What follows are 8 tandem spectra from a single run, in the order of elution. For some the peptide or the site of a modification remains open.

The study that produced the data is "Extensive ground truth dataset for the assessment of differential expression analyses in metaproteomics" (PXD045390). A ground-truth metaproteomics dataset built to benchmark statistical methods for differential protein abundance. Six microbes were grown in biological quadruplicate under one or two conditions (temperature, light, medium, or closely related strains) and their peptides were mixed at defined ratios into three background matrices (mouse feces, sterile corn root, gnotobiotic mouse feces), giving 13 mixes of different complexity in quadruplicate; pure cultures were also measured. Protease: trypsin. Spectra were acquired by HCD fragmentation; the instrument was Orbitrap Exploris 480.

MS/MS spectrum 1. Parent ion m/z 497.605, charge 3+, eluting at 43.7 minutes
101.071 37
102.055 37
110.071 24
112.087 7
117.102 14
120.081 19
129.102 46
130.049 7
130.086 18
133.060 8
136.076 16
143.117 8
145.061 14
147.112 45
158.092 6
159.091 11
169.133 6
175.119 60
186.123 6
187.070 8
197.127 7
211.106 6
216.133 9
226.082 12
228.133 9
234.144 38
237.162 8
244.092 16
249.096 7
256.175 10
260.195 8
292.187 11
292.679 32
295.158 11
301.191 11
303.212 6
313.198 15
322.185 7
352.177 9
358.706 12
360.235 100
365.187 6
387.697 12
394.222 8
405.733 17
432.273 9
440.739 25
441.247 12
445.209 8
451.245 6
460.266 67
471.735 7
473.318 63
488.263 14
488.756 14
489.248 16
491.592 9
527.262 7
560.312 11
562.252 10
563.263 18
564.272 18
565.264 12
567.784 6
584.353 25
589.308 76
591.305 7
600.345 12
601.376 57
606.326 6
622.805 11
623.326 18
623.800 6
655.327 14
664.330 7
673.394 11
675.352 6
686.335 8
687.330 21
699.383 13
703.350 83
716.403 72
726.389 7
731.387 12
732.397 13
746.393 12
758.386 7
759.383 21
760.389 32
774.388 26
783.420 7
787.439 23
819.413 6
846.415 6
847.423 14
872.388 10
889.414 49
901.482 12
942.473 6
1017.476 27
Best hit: RVGFENADQIGKR picked at isotope +1 [firm]
Modified residues: none
Fragment assignments: y3 360.235; b6 703.350; b5 589.308; y6 716.403; b4 460.266; y4 473.318; y1 175.119; y5 601.376; b8 889.414; immonium E 102.055; immonium Q 101.071; y5-NH3 2+ 292.679; b9 1017.476; b7 774.388; y5-NH3 584.353; y7 787.439; b2-NH3 2+ 120.081; int EN 244.092; b3 313.198; y6-NH3 699.383; y8 901.482; y6 2+ 358.706; b7 2+ 387.697; a7 746.393; int EN-H2O 226.082; y5 2+ 301.191; b5 2+ 295.158; b2 256.175; b8-NH3 872.388; a4 432.273; precursor-NH3 3+ 491.592; b6 2+ 352.177; b8 2+ 445.209; y7 2+ 394.222; y4 2+ 237.162; int AD 187.070; immonium R-NH3 112.087; int GK 186.123; y2 303.212; a6 675.352; y8 2+ 451.245; y1-NH3 158.092

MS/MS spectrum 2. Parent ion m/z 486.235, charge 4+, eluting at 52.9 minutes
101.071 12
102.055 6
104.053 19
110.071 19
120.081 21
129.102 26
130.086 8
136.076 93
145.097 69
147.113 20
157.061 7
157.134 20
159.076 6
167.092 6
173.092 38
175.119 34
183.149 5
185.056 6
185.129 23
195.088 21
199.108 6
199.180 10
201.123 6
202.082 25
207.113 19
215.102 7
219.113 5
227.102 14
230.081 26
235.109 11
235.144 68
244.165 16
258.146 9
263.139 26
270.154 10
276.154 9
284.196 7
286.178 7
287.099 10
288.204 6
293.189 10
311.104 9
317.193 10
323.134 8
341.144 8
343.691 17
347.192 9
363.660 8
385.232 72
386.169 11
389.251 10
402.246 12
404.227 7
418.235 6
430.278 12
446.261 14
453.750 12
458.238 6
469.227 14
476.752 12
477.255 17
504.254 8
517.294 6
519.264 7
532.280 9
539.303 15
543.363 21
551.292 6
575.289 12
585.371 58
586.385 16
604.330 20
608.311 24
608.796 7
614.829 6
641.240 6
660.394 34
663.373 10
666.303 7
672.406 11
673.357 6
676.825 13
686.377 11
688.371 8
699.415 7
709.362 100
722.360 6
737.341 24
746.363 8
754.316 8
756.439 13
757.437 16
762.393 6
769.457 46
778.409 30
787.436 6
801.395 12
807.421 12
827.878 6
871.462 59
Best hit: TALAAC(cam)HGGASAADFHNLR picked at isotope +2 [good]
Modified residues: carbamidomethylation on C6; Protein's organism: Rhizobium johnstonii
Fragment assignments: a2 145.097; b2 173.092; y1 175.119; immonium F 120.081; immonium H 110.071; y5 2+ 343.691; y4 539.303; y13 2+ 676.825; y6 801.395; y3 402.246; y5 686.377; y4 2+ 270.154; b3 286.178; y16 2+ 827.878; y2 288.204

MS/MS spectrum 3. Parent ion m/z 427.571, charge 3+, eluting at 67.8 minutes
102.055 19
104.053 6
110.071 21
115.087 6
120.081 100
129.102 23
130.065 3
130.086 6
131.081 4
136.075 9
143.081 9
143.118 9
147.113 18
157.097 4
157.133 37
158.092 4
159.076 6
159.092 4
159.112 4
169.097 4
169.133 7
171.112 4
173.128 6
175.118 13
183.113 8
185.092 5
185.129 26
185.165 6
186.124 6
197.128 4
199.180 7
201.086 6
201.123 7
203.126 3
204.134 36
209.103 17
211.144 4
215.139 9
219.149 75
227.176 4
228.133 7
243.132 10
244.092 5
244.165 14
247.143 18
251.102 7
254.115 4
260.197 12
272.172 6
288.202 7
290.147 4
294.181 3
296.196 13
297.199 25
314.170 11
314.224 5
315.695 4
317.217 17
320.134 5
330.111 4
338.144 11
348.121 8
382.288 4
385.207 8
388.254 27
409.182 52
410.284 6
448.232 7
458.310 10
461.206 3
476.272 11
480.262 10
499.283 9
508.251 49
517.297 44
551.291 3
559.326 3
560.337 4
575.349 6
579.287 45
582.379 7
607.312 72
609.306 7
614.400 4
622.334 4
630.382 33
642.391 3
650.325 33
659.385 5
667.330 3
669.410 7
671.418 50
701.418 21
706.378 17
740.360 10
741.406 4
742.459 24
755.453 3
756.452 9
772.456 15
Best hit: HAEAVAALEAIGK picked at isotope +1 [firm]
Modified residues: none
Fragment assignments: b4 409.182; b5 508.251; b6 579.287; y5 517.297; y2 204.134; y6 630.382; b7 650.325; y4 388.254; y1-H2O 129.102; y7 701.418; immonium H 110.071; immonium E 102.055; y1 147.113; y3 317.217; b2 209.103; y8 772.456; int ALE 314.170; b3 338.144; y5-H2O 499.283; int AALE 385.207; y2-H2O 186.124; y1-NH3 130.086; b3-H2O 320.134; a7 622.334; y3 2+ 159.112; b6 2+ 290.147; y6 2+ 315.695; a6 551.291

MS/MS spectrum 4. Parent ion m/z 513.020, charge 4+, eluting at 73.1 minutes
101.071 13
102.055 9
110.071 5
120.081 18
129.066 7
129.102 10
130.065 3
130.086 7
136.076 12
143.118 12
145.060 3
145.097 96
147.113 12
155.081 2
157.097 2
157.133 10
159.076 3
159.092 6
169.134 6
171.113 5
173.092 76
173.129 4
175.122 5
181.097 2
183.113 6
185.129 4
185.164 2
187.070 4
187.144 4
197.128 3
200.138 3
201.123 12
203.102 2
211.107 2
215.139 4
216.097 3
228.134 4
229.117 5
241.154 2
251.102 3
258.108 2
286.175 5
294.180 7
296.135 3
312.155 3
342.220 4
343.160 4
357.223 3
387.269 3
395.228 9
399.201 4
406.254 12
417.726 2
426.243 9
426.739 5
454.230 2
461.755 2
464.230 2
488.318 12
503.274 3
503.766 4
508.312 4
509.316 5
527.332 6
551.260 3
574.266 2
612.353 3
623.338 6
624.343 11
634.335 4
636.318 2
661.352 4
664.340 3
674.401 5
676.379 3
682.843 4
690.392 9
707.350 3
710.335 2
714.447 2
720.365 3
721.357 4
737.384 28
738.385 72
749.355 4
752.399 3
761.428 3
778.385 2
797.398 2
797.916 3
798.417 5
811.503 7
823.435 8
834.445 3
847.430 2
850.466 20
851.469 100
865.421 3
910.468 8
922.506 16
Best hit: AGEPVDQQMELLRPHLSK picked at isotope +1 [tentative]
Fragment assignments: a2 101.071; y1 147.113; y1-H2O 129.102; immonium E 102.055; y1-NH3 130.086; b2 129.066; immonium H 110.071; y13 2+ isotope 798.417; y13 2+ 797.916; y11 2+ 676.379; y10 2+ 612.353; b3 258.108; b5 454.230

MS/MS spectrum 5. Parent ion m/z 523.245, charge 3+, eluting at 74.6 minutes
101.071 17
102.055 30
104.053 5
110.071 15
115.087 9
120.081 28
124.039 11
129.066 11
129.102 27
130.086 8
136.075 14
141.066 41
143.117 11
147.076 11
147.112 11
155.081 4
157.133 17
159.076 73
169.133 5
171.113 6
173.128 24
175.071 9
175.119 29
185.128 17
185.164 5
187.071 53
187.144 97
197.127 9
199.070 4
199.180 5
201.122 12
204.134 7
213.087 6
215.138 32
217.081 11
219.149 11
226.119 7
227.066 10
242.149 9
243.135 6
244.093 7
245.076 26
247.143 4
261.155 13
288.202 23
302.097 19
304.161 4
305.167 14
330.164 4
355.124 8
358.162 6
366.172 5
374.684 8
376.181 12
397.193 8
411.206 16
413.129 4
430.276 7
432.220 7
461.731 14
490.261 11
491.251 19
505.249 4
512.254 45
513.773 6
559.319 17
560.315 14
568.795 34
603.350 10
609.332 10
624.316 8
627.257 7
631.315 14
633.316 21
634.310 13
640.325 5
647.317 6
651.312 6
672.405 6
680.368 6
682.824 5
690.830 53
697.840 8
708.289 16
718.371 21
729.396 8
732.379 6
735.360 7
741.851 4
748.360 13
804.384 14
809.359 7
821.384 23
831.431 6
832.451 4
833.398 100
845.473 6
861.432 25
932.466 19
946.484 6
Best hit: GEDELTTPDFMRR picked at isotope +1 [firm]
Modified residues: none
Fragment assignments: a2 159.076; b2 187.071; y11 2+ 690.830; y8 2+ 512.254; y9 2+ 568.795; immonium E 102.055; y1 175.119; immonium F 120.081; y10 2+ 633.316; b3 302.097; y6 2+ 411.206; y7 2+ 461.731; y6-NH3 804.384; y4 2+ 305.167; y4 609.332; y10-H2O 2+ 624.316; b6-H2O 627.257; int DEL 358.162; immonium M 104.053; b4-H2O 413.129

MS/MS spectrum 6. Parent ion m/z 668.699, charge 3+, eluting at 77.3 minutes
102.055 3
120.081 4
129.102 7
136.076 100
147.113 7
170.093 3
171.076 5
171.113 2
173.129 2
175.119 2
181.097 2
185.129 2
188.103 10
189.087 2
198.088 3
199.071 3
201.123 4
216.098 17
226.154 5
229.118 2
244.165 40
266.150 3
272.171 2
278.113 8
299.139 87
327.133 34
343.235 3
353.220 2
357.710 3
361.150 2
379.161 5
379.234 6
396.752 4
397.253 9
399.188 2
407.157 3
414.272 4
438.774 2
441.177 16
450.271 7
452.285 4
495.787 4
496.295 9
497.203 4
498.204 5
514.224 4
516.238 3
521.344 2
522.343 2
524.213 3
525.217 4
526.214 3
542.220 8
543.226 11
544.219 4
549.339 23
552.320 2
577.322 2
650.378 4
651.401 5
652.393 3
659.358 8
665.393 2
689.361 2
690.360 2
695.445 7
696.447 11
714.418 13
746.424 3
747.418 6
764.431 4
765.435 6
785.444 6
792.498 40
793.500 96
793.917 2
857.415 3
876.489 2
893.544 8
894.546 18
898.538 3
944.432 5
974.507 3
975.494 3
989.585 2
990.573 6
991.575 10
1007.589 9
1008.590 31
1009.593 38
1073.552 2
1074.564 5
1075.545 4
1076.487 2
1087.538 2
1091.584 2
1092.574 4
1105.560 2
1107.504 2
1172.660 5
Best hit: ESTVADKVGFALAPDKGLGK picked at isotope +1 [speculative]
Fragment assignments: y7 714.418; y1-H2O 129.102; y1 147.113; y8 785.444; immonium F 120.081; y7 2+ 357.710; y9 898.538; b2-H2O 199.071; a1 102.055; b11-H2O 1087.538; b4-H2O 399.188; b11 1105.560; a2 189.087

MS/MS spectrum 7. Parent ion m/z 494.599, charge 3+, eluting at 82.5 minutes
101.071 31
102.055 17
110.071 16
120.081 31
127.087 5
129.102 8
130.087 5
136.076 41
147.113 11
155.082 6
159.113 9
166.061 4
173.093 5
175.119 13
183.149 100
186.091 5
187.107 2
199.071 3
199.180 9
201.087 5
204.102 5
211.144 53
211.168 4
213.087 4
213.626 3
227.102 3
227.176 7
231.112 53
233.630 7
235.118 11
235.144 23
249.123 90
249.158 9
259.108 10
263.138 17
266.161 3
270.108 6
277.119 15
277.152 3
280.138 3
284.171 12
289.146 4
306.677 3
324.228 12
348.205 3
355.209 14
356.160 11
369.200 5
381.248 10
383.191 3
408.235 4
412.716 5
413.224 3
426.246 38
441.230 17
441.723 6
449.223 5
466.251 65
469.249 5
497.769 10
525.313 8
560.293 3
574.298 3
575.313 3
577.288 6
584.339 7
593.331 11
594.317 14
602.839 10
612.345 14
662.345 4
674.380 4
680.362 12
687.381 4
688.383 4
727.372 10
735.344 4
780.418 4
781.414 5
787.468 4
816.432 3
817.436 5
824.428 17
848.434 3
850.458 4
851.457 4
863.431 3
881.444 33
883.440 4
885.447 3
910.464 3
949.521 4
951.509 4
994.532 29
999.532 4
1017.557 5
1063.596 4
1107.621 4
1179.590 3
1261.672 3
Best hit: EFPILGPDSVAAHK picked at isotope +1 [firm]
Modified residues: none
Fragment assignments: a2 249.123; y4 426.246; y9 881.444; immonium F 120.081; y10 994.532; y9 2+ 441.230; a1 102.055; y8 824.428; immonium H 110.071; b2 277.119; y3 355.209; y6 612.345; y12-NH3 2+ 594.317; y2 284.171; int PIL 324.228; int PILGPD 593.331; y1 147.113; b3-H2O 356.160; int PILG 381.248; y10 2+ 497.769; y7 727.372; y12 2+ 602.839; b2-H2O 259.108; y1-H2O 129.102; y5 525.313; int GPD 270.108; b4-H2O 469.249; y1-NH3 130.087; y8 2+ 412.716; y4-H2O 408.235; y11 1107.621; int AAH 280.138; y9-H2O 863.431; int LGPD 383.191; y4 2+ 213.626; y2-H2O 266.161; y6 2+ 306.677

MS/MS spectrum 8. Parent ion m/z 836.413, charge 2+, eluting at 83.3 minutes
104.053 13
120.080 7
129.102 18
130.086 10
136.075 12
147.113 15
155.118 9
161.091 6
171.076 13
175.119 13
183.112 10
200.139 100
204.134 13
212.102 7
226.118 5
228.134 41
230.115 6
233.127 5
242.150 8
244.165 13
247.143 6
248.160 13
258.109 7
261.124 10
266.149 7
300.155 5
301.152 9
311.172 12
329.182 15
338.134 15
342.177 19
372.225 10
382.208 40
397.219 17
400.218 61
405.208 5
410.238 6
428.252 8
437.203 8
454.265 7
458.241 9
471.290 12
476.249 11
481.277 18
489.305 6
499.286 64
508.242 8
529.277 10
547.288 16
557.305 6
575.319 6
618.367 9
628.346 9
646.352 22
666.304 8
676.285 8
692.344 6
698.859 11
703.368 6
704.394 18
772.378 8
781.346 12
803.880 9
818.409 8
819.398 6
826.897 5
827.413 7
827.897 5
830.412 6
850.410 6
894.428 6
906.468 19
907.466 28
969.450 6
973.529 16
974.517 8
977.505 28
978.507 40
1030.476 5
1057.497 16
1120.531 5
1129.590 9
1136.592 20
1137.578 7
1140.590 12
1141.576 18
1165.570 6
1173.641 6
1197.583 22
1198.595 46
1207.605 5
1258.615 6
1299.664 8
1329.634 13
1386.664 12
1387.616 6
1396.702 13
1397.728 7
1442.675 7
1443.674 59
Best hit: NIGGMGYAAMSQQLTK picked at isotope +2 [firm]
Modified residues: none
Fragment assignments: a2 200.139; y14 isotope 1443.674; y11 isotope 1198.595; b2 228.134; y9 isotope 978.507; y9 977.505; y8 isotope 907.466; y11 1197.583; b4 342.177; y8 906.468; y6 704.394; y1-H2O 129.102; y1 147.113; immonium M 104.053; y2 248.160; y4-H2O 471.290; immonium Y 136.075; y1-NH3 130.086; y7-NH3 818.409; b7-NH3 676.285; y14 1442.675; y4 489.305; precursor-NH3 2+ 826.897